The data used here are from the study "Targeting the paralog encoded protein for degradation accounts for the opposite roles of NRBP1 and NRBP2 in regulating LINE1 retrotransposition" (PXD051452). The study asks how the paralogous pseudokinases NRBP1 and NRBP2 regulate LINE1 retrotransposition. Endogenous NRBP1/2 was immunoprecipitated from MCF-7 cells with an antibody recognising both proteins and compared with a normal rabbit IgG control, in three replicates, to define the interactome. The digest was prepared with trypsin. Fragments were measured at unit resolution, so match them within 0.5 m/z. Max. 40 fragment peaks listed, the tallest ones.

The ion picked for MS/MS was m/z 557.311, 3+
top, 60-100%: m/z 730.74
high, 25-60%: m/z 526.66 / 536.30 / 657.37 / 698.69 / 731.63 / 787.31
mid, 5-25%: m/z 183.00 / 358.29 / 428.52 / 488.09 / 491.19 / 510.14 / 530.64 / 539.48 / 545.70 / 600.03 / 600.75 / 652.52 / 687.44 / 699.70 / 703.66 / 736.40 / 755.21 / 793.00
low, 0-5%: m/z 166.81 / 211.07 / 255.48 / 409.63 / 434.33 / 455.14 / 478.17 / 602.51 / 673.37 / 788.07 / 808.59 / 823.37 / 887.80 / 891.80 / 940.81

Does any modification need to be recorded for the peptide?
The answer is yes: oxidation on M3.

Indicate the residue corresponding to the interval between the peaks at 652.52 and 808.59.
gap=156.07; residue=arginine (R); residue mass=156.10

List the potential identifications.
PLM(+15.99)NFAATRPLGLPR - 99%

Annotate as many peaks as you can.
730.74 y(13)++; 657.37 y(12)++; 526.66 y(10)++; 787.31 y(14)++; 600.03 y(11)++; 510.14 b(9)++; 491.19 y(9)++; 652.52 y(6)+; 358.29 b(3)+; 183.00 a(2)+; 211.07 b(2)+; 673.37 b(6)-NH3+; 808.59 y(7)+

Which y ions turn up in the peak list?
y6, y7, y9, y10, y11, y12, y13 and y14.

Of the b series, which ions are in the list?
b2, b3 and b9.

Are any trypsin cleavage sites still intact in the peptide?
Zero missed sites.

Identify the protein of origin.
Nuclear receptor-binding protein 2 (NRBP2, Q9NSY0), residues 381 to 395.